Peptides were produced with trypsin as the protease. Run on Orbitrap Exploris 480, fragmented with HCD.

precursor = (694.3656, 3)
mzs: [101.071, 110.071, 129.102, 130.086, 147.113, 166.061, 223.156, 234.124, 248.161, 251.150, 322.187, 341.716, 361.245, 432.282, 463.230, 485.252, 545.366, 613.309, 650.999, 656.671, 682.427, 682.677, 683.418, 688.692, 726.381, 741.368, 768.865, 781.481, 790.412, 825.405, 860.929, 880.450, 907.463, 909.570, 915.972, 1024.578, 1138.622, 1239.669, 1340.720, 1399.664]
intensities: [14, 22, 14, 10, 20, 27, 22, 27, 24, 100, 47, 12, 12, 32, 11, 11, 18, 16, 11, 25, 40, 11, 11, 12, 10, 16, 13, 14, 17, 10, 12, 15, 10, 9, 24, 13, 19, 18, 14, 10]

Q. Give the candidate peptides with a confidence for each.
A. LHAYQQTTNDQVHIALTK (confident)

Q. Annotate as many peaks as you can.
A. Q immonium at 101.071 | H immonium at 110.071 | y1-H2O at 129.102 | y1-NH3 at 130.086 | y1 at 147.113 | a2 at 223.156 | b4-H2O 2+ at 234.124 | y2 at 248.161 | b2 at 251.150 | b3 at 322.187 | y6 2+ at 341.716 | y3 at 361.245 | y4 at 432.282 | b8-H2O 2+ at 463.230 | b4 at 485.252 | y5 at 545.366 | b5 at 613.309 | y17 3+ at 656.671 | y6 at 682.427 | precursor-NH3 3+ at 688.692 | y13-NH3 2+ at 726.381 | b6 at 741.368 | b13 2+ at 768.865 | y14-NH3 2+ at 790.412 | b14 2+ at 825.405 | b15 2+ at 860.929 | y15 2+ at 880.450 | y16-NH3 2+ at 907.463 | y16 2+ at 915.972 | y9 at 1024.578 | y10 at 1138.622 | y11 at 1239.669 | y12 at 1340.720 | b12 at 1399.664